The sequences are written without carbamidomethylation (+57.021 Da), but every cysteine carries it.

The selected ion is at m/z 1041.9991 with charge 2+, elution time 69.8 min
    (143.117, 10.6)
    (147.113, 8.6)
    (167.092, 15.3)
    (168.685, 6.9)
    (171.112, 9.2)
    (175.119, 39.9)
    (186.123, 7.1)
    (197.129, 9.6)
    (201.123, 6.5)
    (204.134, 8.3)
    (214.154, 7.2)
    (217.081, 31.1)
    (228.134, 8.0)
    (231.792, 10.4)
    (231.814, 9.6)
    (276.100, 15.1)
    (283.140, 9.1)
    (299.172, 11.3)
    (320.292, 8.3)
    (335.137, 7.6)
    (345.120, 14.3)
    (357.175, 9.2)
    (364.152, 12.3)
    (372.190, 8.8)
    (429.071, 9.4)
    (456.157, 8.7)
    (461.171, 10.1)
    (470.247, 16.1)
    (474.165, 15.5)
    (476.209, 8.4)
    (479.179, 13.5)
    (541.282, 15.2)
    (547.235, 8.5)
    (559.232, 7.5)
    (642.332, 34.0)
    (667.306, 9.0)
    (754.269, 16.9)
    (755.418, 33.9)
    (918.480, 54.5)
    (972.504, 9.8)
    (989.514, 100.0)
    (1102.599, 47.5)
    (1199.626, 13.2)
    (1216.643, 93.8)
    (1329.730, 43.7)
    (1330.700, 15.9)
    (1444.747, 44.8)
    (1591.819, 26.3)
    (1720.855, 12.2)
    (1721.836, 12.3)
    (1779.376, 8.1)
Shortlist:
1. SGMSEFDINIAYLTATGHR	0.99
PTMs: none
Formula: C90H139N25O30S
Precursor mass error: -0.2 ppm
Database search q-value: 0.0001
Protein match: Xaa-Pro dipeptidase (pepQ, Q8X8I1)
Species: Escherichia coli
Measured neutral mass: 2081.984 Da
Residues whose order the peaks leave open: S1-M3, T16-H18
Marked peaks: y1 = 175.119, y4 = 470.247, y5 = 541.282, y6 = 642.332, y7 = 755.418, y8 = 918.480, y9 = 989.514, y10 = 1102.599, y11 = 1216.643, y12 = 1329.730, y13 = 1444.747, y14 = 1591.819, y15 = 1720.855, b3 = 276.100, b7 = 754.269, y11-17 = 1199.626, b4-18 = 345.120, b5-18 = 474.165, internal SE = 217.081, internal IN = 228.134, internal NIA = 299.172, internal SEF = 364.152, internal SEFD = 479.179

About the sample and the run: Organism: Escherichia coli. Digest: trypsin. Tandem mass spectra were obtained on Q Exactive by means of HCD fragmentation.